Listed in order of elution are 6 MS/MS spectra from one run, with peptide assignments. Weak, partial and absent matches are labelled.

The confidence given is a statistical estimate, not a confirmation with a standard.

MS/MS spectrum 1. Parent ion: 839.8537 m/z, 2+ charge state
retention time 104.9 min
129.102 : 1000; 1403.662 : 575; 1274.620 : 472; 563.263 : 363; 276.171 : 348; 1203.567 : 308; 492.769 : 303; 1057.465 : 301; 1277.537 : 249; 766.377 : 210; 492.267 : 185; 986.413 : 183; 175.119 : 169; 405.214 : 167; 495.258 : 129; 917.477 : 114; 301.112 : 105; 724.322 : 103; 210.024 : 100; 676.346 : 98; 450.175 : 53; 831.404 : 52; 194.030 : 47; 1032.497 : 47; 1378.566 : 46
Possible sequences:
- NGETGYAFDNN(deam)GGYAK (fair)
- NGETGYAFDN(deam)NGGYAK (speculative)
Positional isomers that this scan does not fully resolve.
Observed mass: 1677.693 Da
Fragment assignments (best match): 129.102 is y1-H2O | 301.112 is b3 | 495.258 is y5 | 724.322 is y7 | 986.413 is y9 | 1057.465 is y10 | 1277.537 is y12 | 1378.566 is y13

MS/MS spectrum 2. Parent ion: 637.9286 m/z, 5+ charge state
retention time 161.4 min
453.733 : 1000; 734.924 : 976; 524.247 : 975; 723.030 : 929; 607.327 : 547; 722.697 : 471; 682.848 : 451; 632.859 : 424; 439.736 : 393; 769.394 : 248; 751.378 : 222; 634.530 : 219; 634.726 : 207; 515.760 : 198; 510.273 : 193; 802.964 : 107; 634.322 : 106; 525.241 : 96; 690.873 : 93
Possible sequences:
- SWRLPEHLSAAIANHHNALAVFRDESSR at M+1 (speculative)
- SWRLPEHLSAAIANHHNALAVFRDDTSR at M+1 (speculative)
Different peptides fit this precursor.
Observed mass: 3184.607 Da (M+1 peak)
Fragment assignments (best match): 453.733 is b7++ | 510.273 is b8++ | 634.322 is parent-NH3^5 | 682.848 is y12++ | 722.697 is y20+++ | 723.030 is y20+++ M+1 | 751.378 is y13++ | 769.394 is b6

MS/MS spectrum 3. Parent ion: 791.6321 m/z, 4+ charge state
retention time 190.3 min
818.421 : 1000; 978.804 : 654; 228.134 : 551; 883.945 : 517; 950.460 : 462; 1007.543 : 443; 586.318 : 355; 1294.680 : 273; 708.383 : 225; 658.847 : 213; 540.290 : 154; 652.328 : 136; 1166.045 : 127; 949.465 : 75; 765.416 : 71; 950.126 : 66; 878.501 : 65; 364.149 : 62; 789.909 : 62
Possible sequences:
- NLSFELKDESTMMGYVLDDKMKPEAAAK at M+2 (fair)
- N(deam)LSFELKDESTMMGYVLDDKMKPEAAAK at M+1 (speculative)
The 1 Da shift has two readings: isotope or deamidation.
Organism: Pseudomonas putida | Observed mass: 3162.499 Da (M+2 peak)
Fragment assignments (best match): 228.134 is b2 | 364.149 is int. SFE | 586.318 is y6 | 658.847 is y12++ | 708.383 is y13++ | 789.909 is y14++ | 818.421 is y15++ | 883.945 is y16++ | 949.465 is y17++ | 978.804 is y26+++

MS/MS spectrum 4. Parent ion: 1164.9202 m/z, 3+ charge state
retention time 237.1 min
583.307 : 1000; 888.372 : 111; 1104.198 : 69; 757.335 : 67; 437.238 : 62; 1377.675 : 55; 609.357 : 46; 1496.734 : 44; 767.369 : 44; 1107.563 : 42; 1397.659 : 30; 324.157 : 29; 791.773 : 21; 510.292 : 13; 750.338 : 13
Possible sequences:
- DVVAAEDGMPVEIAVPVENQGAAPM(ox)VTSIPPELQ at M+3 (tentative)
Observed mass: 3491.739 Da (M+3 peak)
Fragment assignments: 324.157 is int. PPE | 437.238 is int. IPPE | 510.292 is int. PVEIA | 583.307 is y5 | 609.357 is int. PVEIAV | 757.335 is b8 | 888.372 is b9 | 1397.659 is b14 | 1496.734 is b15

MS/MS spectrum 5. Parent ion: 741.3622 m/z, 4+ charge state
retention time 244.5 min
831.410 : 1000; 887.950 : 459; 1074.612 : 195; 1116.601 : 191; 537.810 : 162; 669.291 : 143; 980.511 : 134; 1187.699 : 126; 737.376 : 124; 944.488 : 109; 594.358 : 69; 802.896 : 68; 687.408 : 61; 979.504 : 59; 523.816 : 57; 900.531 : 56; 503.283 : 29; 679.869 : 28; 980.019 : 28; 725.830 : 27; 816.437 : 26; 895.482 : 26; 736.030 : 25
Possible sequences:
- FEADARQEAFGDLVQASFYEAIVEQK at M+1 (tentative)
Observed mass: 2961.420 Da (M+1 peak)
Fragment assignments: 503.283 is y4 | 669.291 is b12++ | 687.408 is y6 | 725.830 is b13++ | 816.437 is y7 | 979.504 is y8 | 980.511 is y8 M+1

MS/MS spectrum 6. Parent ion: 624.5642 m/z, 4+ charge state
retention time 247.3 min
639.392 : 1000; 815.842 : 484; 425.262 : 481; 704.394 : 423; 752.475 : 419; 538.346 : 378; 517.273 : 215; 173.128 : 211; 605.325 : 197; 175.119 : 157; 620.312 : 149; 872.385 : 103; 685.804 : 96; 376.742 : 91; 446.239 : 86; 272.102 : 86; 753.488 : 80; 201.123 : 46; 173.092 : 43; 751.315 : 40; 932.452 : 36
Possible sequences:
- C(pyrocam)KNEEAEAERVAMEILTLHLR (speculative)
Observed mass: 2494.228 Da
Fragment assignments: 175.119 is y1 | 272.102 is b2 | 376.742 is y6++ | 425.262 is y3 | 538.346 is y4 | 620.312 is parent-NH3++++ | 639.392 is y5 | 685.804 is b12++ | 751.315 is b13++ | 752.475 is y6 | 815.842 is b14++ | 872.385 is b15++

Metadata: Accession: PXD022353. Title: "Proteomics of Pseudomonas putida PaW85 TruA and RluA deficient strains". The sample under study is from Pseudomonas putida KT2440. Sample conditions: strain: PaW85 (KT2440 isogenic); material: whole cells; genotype: wild type; medium: M9 glucose + casamino acids; time: mid-log phase. The enzyme used for digestion was trypsin. Instrument: LTQ Orbitrap XL.